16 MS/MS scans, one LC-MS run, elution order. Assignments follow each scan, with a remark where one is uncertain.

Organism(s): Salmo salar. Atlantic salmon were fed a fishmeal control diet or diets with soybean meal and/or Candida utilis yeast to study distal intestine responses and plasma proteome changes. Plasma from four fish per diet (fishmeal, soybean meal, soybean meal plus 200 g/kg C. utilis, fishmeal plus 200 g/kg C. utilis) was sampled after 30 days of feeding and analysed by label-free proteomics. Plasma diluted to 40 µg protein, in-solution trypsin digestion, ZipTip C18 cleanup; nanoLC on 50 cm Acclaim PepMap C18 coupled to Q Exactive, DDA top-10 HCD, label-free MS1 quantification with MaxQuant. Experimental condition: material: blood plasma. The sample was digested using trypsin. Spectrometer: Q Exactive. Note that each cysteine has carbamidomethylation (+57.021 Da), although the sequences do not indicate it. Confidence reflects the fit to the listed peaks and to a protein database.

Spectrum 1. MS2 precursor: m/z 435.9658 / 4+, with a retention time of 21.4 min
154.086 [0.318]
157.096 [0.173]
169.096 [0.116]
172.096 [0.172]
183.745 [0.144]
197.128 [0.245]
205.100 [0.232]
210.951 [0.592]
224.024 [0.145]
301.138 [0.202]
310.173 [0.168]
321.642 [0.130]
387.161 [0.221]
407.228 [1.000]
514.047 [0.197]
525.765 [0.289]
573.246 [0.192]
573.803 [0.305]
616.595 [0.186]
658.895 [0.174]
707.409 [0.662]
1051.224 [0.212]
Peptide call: DDRQGTQTMTAKPYK as its M+1 isotope (probable)
Elemental formula: C72H118N22O26S
Theoretical neutral mass: 1738.8308 Da
Matched intensity: 39%
Measured neutral mass: 1739.834 Da (M+1 peak)
Assignments: 407.228 is y3, 707.409 is y6, 525.765 is y9-17^2, 387.161 is b3, 310.173 is y2

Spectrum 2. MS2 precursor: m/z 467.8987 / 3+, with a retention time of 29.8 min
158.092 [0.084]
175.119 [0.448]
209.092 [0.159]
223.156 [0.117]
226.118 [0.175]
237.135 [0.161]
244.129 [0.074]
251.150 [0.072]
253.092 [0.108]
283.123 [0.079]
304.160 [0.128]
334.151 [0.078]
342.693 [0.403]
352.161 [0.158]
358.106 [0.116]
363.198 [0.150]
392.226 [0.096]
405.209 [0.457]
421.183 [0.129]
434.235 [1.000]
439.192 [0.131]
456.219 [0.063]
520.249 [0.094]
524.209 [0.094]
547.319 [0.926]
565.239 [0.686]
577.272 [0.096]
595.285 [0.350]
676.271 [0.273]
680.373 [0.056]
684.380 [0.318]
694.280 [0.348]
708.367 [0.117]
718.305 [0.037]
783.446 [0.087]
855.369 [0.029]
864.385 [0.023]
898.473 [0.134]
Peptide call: DKEMDVHIASTR (likely)
Measured neutral mass: 1400.674 Da
Assignments: 434.235 is y4, 547.319 is y5, 175.119 is y1, 342.693 is y6^2, 684.380 is y6, 226.118 is b2-18, 237.135 is internal VH, 352.161 is internal DVH, 363.198 is y3, 898.473 is y8, 223.156 is internal HI-28, 392.226 is y7^2, 520.249 is b9^2, 783.446 is y7, 158.092 is y1-17, 244.129 is b2, 251.150 is internal HI, 718.305 is b6, 855.369 is b7

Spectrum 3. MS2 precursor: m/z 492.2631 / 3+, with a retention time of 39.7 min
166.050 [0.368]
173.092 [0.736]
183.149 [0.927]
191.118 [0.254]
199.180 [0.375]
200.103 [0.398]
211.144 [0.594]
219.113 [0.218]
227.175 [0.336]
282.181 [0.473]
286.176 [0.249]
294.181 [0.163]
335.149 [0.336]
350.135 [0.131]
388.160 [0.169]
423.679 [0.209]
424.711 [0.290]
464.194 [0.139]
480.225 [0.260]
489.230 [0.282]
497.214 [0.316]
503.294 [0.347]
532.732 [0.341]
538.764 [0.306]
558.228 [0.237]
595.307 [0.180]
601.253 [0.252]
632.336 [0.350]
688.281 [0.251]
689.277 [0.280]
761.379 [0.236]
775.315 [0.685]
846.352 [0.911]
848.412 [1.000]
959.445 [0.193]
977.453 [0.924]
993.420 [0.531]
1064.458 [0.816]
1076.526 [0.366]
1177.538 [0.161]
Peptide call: TALLVESEEAKER (confident)
Elemental formula: C62H107N17O24
Theoretical neutral mass: 1473.7675 Da
Matched intensity: 37%
Measured neutral mass: 1473.767 Da
Termini: one end was not made by the enzyme
Assignments: 848.412 is y7, 977.453 is y8, 173.092 is b2, 1076.526 is y9, 632.336 is y5, 503.294 is y4, 538.764 is y9^2, 424.711 is y7^2, 489.230 is y8^2, 480.225 is y8-18^2, 286.176 is b3, 761.379 is y6, 959.445 is y8-18, 595.307 is y10^2

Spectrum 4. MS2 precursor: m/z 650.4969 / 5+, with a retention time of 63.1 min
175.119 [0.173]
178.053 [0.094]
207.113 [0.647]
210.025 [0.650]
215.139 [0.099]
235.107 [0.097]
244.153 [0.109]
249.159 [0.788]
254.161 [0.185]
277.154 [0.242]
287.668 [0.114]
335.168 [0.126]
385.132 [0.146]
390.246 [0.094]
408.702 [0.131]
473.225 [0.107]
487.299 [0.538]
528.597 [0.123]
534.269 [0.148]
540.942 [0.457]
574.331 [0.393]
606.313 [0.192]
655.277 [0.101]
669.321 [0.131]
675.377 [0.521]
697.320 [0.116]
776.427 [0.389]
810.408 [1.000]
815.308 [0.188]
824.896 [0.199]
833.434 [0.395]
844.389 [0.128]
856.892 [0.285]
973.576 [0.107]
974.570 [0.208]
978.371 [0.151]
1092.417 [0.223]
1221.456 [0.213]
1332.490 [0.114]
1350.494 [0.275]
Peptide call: YLEENYCRNPDGDPRPWCFTTSPSKR as its M+3 isotope (likely) / YLEEN(deam)YCRNPDGDPRPWCFTTSPSKR as its M+2 isotope (unlikely) / YLEENYCRN(deam)PDGDPRPWCFTTSPSKR as its M+2 isotope (unlikely)
Measured neutral mass: 3247.448 Da (M+3 peak)
Assignments under the best match: 810.408 is y13^2, 249.159 is a2, 487.299 is y4, 675.377 is y6, 574.331 is y5, 776.427 is y7, 277.154 is b2, 254.161 is internal PR, 175.119 is y1, 844.389 is internal PRPWCF, 697.320 is internal PRPWC, 287.668 is y5^2, 244.153 is y4^2, 390.246 is y3

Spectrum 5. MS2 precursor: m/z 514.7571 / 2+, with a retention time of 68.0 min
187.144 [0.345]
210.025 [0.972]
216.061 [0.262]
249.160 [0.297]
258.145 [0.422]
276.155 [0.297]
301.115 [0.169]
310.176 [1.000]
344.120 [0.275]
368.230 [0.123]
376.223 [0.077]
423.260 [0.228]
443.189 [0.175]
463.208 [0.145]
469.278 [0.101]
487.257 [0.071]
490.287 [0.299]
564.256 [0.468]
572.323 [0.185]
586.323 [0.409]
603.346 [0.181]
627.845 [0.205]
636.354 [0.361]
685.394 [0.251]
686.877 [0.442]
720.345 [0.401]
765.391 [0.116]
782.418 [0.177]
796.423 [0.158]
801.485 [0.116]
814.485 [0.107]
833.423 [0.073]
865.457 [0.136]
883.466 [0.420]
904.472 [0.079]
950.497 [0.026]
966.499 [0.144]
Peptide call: (carb)-GDQVYIYK (probable)
Elemental formula: C47H69N11O15
Theoretical neutral mass: 1027.4975 Da
Matched intensity: 29%
Measured neutral mass: 1027.500 Da
Assignments: 310.176 is y2, 586.323 is y4, 344.120 is b3, 216.061 is b2, 685.394 is y5, 423.260 is y3, 443.189 is b4, 796.423 is y6-17, 376.223 is internal VYI

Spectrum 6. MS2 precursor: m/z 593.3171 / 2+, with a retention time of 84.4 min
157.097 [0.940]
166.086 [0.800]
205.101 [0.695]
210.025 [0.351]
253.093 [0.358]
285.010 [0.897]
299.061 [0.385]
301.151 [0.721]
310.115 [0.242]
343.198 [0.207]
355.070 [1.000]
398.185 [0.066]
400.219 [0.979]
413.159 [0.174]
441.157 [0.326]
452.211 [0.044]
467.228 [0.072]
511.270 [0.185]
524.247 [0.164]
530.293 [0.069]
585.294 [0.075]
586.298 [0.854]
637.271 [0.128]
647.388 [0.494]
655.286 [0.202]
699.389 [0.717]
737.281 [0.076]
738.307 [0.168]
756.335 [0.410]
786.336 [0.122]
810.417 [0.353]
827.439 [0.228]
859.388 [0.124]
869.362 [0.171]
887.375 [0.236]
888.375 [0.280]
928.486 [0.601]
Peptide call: SGLTQLWVN(-nh3)GK (likely)
Measured neutral mass: 1184.620 Da
Assignments: 400.219 is y4, 586.298 is y5, 301.151 is y3, 928.486 is y8, 810.417 is y7-17, 827.439 is y7, 343.198 is internal LTQ

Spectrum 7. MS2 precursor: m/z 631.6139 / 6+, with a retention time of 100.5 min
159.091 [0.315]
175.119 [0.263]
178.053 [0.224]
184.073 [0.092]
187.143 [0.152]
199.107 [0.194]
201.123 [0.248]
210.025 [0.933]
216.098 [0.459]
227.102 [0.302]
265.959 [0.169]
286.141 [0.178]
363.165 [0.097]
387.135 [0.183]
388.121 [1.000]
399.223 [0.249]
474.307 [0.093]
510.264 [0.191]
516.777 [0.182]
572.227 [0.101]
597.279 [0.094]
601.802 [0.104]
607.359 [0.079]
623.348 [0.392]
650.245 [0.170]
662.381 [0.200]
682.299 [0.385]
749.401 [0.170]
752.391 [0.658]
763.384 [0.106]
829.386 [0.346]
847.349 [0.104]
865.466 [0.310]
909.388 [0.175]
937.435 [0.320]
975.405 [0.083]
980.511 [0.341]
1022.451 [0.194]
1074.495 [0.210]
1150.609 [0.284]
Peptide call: SQFPESWMWEDTTLPECPDQDKHCDSTSVIR as its M+3 isotope (probable)
Elemental formula: C161H237N43O57S3
Theoretical neutral mass: 3780.6131 Da
Matched intensity: 30%
Measured neutral mass: 3783.640 Da (M+3 peak)
Assignments: 216.098 is b2, 829.386 is y14^2, 937.435 is y8, 159.091 is immonium W, 175.119 is y1, 1074.495 is y9, 662.381 is y6, 1022.451 is y17^2, 387.135 is internal PEC, 909.388 is y15^2, 601.802 is y10^2, 572.227 is b5-17, 363.165 is b3, 474.307 is y4, 975.405 is b8-18

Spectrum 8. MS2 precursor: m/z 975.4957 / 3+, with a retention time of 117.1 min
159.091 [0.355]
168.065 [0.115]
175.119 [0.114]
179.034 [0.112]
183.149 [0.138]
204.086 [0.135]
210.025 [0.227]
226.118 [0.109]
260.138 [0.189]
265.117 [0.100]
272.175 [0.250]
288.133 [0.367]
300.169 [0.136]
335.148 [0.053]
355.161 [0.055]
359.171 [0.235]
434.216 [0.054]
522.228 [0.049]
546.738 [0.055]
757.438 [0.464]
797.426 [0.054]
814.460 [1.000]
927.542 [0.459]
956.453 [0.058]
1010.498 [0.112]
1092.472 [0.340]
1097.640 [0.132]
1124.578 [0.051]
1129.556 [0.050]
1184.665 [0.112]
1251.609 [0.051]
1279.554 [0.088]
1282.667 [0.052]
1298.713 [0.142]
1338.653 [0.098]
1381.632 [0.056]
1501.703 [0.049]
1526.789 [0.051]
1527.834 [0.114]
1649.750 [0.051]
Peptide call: TWAYYSGVNPEKDINSGLIGPLLVCR as its M+2 isotope (possible) / TWAYYSGVN(deam)PEKDINSGLIGPLLVCR as its M+1 isotope (unlikely) / TWAYYSGVNPEKDIN(deam)SGLIGPLLVCR as its M+1 isotope (unlikely)
Measured neutral mass: 2923.465 Da (M+2 peak)
Assignments under the best match: 814.460 is y7, 757.438 is y6, 927.542 is y8, 288.133 is b2, 159.091 is immonium W, 359.171 is b3, 260.138 is a2, 1298.713 is y12, 1097.640 is y10, 175.119 is y1, 1184.665 is y11, 434.216 is y3, 797.426 is y7-17, 335.148 is y2, 1282.667 is y23^2, 522.228 is b4

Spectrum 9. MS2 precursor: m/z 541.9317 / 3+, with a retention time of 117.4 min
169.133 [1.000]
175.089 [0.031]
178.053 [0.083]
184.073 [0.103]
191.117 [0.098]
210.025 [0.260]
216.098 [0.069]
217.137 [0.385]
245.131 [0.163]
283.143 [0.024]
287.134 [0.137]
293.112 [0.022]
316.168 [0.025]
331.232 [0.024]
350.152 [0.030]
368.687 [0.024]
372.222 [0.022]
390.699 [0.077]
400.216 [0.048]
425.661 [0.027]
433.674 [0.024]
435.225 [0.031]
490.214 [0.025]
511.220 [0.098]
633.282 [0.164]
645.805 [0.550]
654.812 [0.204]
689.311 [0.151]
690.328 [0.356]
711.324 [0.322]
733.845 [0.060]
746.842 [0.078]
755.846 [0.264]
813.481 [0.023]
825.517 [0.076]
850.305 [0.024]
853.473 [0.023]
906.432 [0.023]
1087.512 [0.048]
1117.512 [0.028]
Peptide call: no peptide assigned
Measured neutral mass: 1622.773 Da

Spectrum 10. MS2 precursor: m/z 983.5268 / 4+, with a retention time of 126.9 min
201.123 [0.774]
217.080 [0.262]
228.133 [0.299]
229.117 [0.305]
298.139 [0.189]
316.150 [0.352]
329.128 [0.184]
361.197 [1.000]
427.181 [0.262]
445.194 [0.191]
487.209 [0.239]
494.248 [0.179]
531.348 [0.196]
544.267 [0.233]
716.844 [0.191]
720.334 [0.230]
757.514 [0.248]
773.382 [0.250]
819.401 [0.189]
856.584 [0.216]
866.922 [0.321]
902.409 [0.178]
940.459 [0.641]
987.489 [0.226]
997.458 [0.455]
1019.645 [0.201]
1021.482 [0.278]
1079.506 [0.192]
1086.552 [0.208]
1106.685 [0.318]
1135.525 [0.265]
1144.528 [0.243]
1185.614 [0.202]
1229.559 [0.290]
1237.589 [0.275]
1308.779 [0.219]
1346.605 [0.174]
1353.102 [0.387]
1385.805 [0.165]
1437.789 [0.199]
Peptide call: YWHEIDASLNPLKPDKVSAQTVETTSYVLLTGLIK as its M+1 isotope (possible)
Measured neutral mass: 3930.078 Da (M+1 peak)
Assignments: 1106.685 is y10, 1229.559 is b10, 757.514 is y7, 487.209 is b3, 1308.779 is y12, 856.584 is y8, 1019.645 is y9, 531.348 is y5

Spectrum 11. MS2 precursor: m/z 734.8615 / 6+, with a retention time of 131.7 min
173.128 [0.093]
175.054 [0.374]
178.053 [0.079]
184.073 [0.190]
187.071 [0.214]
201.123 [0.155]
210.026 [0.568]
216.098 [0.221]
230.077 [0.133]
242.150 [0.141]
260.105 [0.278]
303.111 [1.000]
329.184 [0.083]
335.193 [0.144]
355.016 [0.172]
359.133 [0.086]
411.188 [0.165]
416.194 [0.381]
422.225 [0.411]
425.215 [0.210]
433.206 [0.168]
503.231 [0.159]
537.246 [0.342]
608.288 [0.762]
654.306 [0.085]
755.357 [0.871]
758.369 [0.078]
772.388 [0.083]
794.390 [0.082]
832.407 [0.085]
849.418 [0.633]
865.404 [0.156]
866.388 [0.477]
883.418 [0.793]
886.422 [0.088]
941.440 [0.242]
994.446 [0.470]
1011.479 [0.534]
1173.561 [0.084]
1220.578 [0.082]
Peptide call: DGIWTGLITCLKPCTVDEQLMNTQNIQFLYPPEHQNK as its M+2 isotope (unlikely)
Measured neutral mass: 4403.125 Da (M+2 peak)
Assignments: 849.418 is y7, 425.215 is y7^2, 832.407 is y7-17, 1220.578 is y30^3

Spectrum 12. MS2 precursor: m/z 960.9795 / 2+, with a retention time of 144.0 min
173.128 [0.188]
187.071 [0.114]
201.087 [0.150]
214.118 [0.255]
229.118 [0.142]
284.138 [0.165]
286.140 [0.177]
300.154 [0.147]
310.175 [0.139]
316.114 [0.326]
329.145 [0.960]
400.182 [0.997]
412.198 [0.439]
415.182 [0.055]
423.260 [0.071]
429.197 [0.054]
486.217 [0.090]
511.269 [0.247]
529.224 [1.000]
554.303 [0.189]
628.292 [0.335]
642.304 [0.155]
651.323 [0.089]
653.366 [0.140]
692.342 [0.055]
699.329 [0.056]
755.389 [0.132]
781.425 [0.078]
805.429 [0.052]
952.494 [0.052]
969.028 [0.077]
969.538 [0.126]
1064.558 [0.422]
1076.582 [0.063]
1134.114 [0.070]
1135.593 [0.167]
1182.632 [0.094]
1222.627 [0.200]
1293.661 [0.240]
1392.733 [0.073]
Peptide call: (carb)-GIDAEVASAPWQVMLYK (probable)
Elemental formula: C87H133N21O26S
Theoretical neutral mass: 1919.9451 Da
Matched intensity: 87%
Measured neutral mass: 1919.944 Da
Assignments: 529.224 is b5, 400.182 is b4, 329.145 is b3, 412.198 is internal PWQ, 1064.558 is y8, 628.292 is b6, 316.114 is internal DAE, 214.118 is b2, 511.269 is internal PWQV, 1293.661 is y11, 1222.627 is y10, 554.303 is y4, 1135.593 is y9, 284.138 is internal PW, 642.304 is internal PWQVM, 201.087 is internal AE, 300.154 is internal IDA, 229.118 is internal ID, 653.366 is y5, 310.175 is y2, 755.389 is internal PWQVML, 187.071 is internal DA, 781.425 is y6, 1392.733 is y12, 423.260 is y3, 699.329 is b7, 415.182 is internal DAEV, 429.197 is internal IDAE

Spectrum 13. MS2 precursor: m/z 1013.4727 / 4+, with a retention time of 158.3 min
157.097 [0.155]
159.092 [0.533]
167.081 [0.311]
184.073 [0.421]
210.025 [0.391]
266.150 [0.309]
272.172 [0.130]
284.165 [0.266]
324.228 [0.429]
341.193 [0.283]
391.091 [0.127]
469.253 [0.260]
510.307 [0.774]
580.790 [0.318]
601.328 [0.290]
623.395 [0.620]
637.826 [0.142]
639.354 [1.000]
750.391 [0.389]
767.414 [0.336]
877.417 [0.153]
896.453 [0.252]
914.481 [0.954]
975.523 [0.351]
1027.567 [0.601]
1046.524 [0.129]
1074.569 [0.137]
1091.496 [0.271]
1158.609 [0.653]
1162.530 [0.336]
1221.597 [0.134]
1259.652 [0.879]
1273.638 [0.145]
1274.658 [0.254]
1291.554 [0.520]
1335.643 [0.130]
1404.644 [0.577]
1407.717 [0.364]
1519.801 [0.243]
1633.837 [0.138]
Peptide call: SSPSVLFTHYTN(deam)LYCDDTWENLFTMLFQGLQGHK (possible) / SSPSVLFTHYTNLYCDDTWENLFTMLFQGLQGHK as its M+1 isotope (unlikely) / SSPSVLFTHYTNLYCDDTWEN(deam)LFTMLFQGLQGHK (unlikely)
Measured neutral mass: 4049.862 Da
Assignments under the best match: 639.354 is y6, 914.481 is y8, 1259.652 is y11, 1158.609 is y10, 1027.567 is y9, 159.092 is immonium W, 750.391 is y7-17, 767.414 is y7, 341.193 is y3, 469.253 is y4, 1519.801 is y13, 1633.837 is y14, 391.091 is internal CDD

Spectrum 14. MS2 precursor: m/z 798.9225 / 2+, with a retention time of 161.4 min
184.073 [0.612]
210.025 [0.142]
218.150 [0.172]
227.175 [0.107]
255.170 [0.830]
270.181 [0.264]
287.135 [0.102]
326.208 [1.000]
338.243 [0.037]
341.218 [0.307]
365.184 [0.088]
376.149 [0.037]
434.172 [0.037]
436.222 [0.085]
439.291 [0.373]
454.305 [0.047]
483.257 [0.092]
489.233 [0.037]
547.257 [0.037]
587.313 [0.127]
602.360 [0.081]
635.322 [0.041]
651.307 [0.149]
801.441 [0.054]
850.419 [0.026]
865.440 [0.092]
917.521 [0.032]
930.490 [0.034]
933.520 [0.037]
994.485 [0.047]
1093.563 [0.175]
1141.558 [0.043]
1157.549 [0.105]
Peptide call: KM(ox)AEYLLEVLQDK as its M+1 isotope (unlikely)
Measured neutral mass: 1595.830 Da (M+1 peak)
Assignments: 1093.563 is b9, 865.440 is b7, 602.360 is y5, 994.485 is b8, 489.233 is b8-17^2, 930.490 is b8-64

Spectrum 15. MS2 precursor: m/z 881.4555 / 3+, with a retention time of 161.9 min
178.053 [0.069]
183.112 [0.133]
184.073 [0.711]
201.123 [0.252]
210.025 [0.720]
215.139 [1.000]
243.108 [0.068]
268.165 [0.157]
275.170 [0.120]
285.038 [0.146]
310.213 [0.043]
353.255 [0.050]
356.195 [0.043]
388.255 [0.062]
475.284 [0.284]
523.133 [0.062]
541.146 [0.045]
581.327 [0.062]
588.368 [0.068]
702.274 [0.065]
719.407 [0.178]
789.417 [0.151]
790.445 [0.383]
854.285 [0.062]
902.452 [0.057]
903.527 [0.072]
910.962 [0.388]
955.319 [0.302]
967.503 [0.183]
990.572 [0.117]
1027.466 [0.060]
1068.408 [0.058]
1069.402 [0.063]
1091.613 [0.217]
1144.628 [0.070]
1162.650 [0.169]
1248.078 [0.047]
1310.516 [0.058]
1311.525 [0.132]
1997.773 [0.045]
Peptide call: TENM(ox)NIFFSPLGIATSLAMLSLGAK (probable)
Elemental formula: C118H192N28O36S2
Theoretical neutral mass: 2641.3495 Da
Matched intensity: 32%
Measured neutral mass: 2641.345 Da
Termini: one end was not made by the enzyme
Assignments: 790.445 is y8, 475.284 is y5, 201.123 is y2-17, 1091.613 is y11, 719.407 is y7, 1162.650 is y12, 268.165 is internal PLG, 275.170 is y3, 990.572 is y10, 903.527 is y9, 1144.628 is y12-18, 588.368 is y6, 702.274 is b6-17, 388.255 is y4

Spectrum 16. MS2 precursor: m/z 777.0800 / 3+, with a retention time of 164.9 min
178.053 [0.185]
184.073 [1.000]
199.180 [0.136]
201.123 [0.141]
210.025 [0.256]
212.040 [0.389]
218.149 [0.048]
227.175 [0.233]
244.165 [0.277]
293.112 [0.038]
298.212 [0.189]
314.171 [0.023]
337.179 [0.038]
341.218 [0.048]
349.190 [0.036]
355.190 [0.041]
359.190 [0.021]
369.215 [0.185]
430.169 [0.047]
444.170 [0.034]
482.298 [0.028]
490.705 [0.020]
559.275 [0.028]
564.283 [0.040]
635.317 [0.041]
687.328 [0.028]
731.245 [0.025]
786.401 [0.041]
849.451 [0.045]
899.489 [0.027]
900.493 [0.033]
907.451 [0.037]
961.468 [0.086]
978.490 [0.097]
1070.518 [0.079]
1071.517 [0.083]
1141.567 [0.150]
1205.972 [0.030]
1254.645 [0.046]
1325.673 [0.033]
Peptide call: DLIEAYGQAIIELLVQEADPK as its M+1 isotope (probable)
Elemental formula: C105H170N24O35
Theoretical neutral mass: 2327.2260 Da
Matched intensity: 16%
Measured neutral mass: 2328.218 Da (M+1 peak)
Assignments: 244.165 is y2, 201.123 is a2, 961.468 is b9, 786.401 is y7, 900.493 is y8 isotope, 687.328 is y6, 559.275 is y5, 899.489 is y8, 359.190 is y3